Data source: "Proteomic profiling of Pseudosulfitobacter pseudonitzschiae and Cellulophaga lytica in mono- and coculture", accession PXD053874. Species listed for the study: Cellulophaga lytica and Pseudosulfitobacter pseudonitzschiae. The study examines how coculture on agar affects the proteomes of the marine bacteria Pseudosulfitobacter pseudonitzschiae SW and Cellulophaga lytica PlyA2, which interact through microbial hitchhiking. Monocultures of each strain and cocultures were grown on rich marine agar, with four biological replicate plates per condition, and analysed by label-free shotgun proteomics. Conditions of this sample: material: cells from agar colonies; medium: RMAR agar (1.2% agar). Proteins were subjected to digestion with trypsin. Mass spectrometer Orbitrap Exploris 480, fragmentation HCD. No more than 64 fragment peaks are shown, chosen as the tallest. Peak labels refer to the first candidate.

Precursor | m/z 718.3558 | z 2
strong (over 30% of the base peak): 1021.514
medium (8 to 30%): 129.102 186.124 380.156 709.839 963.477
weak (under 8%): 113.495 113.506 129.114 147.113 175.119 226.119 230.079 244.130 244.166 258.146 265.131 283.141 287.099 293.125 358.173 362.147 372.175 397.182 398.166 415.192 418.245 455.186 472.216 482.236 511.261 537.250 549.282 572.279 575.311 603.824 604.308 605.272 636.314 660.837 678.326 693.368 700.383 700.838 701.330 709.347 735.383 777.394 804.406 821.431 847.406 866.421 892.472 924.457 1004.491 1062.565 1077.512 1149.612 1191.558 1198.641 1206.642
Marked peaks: y1 +R 175.119; y3 +KD 418.245; y4 +M 549.282; y5 +E 678.326; y6 +V 777.394; y7 +F 924.457; y8 +P 1021.514; y8^2 511.261; y9 +K 1149.612; y9^2 575.311; y10 +G 1206.642; y10^2 603.824; y11^2 +N 660.837; b2 +DN 230.079; b3 +G 287.099; b4 +K 415.192; y8-NH3 1004.491; b4-H2O 397.182; b4-NH3 398.166; prec-H2O^2 709.347; prec-NH3^2 709.839; internal-GK 186.124; internal-KD 244.130; immonium R 129.114
Potential peptides:
1. DNGKPFVEMKDR | very strong, 99%
Modified residues: none
Theoretical neutral mass: 1434.6925 Da
Precursor mass error: +3.1 ppm
Share of listed intensity explained: 63%
Cleavages seen: 10 of 11
From protein: cytochrome-c oxidase (Celly_2050, F0RE97)
Protein positions: 693-704
Protein's organism: Cellulophaga lytica
Neutral mass: 1434.697 Da